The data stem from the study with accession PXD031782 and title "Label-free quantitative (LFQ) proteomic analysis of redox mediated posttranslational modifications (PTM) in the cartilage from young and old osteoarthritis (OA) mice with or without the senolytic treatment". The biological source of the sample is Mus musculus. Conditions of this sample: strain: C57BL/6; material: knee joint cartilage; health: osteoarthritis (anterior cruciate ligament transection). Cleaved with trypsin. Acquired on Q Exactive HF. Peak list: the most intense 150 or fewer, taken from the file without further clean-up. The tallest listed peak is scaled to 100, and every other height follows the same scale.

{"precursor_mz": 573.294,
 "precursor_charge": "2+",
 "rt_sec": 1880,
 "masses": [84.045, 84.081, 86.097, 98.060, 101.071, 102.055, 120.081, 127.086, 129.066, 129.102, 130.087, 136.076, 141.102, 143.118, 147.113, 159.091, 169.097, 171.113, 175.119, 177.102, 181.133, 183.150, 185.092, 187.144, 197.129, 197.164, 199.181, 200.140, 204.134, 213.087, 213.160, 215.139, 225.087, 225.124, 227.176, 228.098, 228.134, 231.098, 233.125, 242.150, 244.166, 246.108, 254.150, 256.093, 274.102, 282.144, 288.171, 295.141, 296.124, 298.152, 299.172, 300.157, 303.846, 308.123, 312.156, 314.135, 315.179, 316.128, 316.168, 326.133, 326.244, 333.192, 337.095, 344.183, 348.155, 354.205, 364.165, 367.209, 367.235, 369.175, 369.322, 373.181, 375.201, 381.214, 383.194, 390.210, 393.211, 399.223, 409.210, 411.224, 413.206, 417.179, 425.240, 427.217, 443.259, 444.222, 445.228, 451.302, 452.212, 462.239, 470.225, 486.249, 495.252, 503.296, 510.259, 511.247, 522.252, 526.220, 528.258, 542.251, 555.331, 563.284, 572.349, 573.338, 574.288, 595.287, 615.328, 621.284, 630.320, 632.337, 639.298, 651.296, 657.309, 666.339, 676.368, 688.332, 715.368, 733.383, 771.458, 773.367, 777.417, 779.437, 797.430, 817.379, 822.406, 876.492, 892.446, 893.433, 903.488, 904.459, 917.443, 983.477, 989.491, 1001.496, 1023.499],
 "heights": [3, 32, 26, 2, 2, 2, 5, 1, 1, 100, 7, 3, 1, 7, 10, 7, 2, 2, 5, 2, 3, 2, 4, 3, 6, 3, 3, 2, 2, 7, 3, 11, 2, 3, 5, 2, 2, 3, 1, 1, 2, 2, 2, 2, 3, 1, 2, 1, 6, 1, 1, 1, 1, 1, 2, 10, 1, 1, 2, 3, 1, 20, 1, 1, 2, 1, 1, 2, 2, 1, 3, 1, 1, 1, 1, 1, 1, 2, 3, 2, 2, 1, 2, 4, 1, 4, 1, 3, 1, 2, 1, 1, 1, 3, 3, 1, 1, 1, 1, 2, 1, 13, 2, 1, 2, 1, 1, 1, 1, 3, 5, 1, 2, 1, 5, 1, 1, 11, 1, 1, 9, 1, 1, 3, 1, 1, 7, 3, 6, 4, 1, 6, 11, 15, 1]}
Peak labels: 84.05 (imm. E-H2O), 84.08 (imm. K-NH3), 86.10 (imm. L/I), 102.06 (imm. E), 129.10 (a1), 130.09 (y1-NH3), 147.11 (y1), 159.09 (imm. W), 185.09 (internal-PD-CO), 187.14 (internal-TI-CO), 197.13 (internal-TI-H2O), 213.09 (internal-PD), 215.14 (internal-TI), 231.10 (internal-TE), 254.15 (b2), 282.14 (y4++), 296.12 (internal-PDT-H2O), 314.14 (internal-PDT), 315.18 (y2-H2O), 316.13 (internal-EW), 316.17 (y2-NH3), 333.19 (y2), 344.18 (internal-ITE), 369.18 (b3), 417.18 (internal-TEW), 427.22 (internal-PDTI), 444.22 (y3-H2O), 445.23 (internal-TITE), 452.21 (b4-H2O), 462.24 (y3), 470.23 (b4), 486.25 (y8-H2O++), 495.25 (y8++), 563.28 (y4), 657.31 (internal-PDTITE), 666.34 (b6-H2O), 676.37 (y5), 777.42 (y6), 892.45 (y7), 989.49 (y8)
Likeliest peptide: [Carbamidomethyl]-VPDTITEWK
Confidence in the match: 90%
Molecular formula: C52H80N12O17; Intensity explained: 62%; Cleavages seen: 8 of 8; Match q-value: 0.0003